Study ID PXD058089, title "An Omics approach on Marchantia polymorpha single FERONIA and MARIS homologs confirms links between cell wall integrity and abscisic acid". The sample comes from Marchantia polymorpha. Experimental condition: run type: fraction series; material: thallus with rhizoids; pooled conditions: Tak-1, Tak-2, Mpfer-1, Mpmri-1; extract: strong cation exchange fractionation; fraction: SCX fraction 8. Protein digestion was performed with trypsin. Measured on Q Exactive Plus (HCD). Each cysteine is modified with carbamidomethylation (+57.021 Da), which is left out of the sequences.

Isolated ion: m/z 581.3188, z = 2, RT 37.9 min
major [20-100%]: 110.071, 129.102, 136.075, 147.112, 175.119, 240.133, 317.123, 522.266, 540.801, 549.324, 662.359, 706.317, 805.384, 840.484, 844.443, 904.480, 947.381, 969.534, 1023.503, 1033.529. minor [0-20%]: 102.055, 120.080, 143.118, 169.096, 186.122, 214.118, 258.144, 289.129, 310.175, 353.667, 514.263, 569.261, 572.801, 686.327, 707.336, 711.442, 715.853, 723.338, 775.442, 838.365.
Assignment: KEELLQM(+15.99)VR
Est. probability: 99%
Chemical formula: C49H88N14O16S | Calculated mass: 1160.6223 Da | Error: +0.6 ppm | Share of listed intensity explained: 29% | Bond coverage: 5 of 8 | Order not shown by the fragments: L5-V8
Labelled peaks: y7 = 904.48; y8 = 1033.53; y8-CH4SO = 969.53; y1 = 175.12; y7-CH4SO = 840.48; b2-H2O = 240.13; y5 = 662.36; y6 = 775.44; precursor-NH3++ = 572.80; b2 = 258.14; y6-CH4SO = 711.44; Imm-E = 102.06
Probable co-eluting peptide: RVM(+15.99)SSEVVDSNPYSR, 3+, precursor 581.27. Ions: y4 = 522.27; b6 = 706.32; y6 = 723.34; b7 = 805.38; y7 = 838.37